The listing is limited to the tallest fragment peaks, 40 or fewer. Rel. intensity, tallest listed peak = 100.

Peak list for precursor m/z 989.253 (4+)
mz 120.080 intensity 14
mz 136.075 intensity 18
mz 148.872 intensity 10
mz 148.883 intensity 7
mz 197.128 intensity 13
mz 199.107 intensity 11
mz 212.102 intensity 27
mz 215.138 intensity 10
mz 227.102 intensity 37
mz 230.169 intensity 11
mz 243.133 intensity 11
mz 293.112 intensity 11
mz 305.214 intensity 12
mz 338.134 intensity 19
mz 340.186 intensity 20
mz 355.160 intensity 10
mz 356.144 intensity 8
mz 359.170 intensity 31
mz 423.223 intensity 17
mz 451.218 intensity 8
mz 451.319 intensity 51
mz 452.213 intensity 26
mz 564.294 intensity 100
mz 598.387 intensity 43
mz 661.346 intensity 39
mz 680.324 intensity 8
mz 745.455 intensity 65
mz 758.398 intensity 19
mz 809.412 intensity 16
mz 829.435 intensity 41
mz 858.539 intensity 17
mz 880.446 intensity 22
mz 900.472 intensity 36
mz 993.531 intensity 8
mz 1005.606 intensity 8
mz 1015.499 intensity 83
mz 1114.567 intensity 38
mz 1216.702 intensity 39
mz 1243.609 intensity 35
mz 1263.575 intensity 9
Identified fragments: Imm-F at 120.080, Imm-Y at 136.075, internal-EP-CO at 199.107, internal-PN at 212.102, internal-EI-CO at 215.138, internal-EP at 227.102, internal-EI at 243.133, internal-EY at 293.112, cleaved tag at 305.214, internal-EEP-H2O at 338.134, internal-PEI at 340.186, internal-PAAD at 355.160, internal-EEP at 356.144, internal-PNF at 359.170, y1 at 451.319, internal-PPAAD at 452.213, b3 at 564.294, y2 at 598.387, b4 at 661.346, y3 at 745.455, b5 at 758.398, b6 at 829.435, y4 at 858.539, b7 at 900.472, y5 at 1005.606, b8 at 1015.499, b9 at 1114.567, y7 at 1216.702, b10 at 1243.609
First choice: [TMTpro]-GSDPPAADVEIEYVTEEPEIYEPNFIFFK[TMTpro]
Assignment confidence: 0.99
Chemical formula: C172[13C]14H271N33[15N]4O57
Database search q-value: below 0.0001
Protein: Splicing factor 3B subunit 2 (Sf3b2, Q3UJB0)
Location: 342-370
Protein's organism: Mus musculus
Observed mass: 3952.983 Da

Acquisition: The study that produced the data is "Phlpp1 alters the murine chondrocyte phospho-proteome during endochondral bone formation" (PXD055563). Organism of origin: Mus musculus. The sample: material: chondrocytes; extract: total protein (unenriched); fraction: 09. Digestion protease: trypsin. Spectrometer: Orbitrap Fusion Lumos.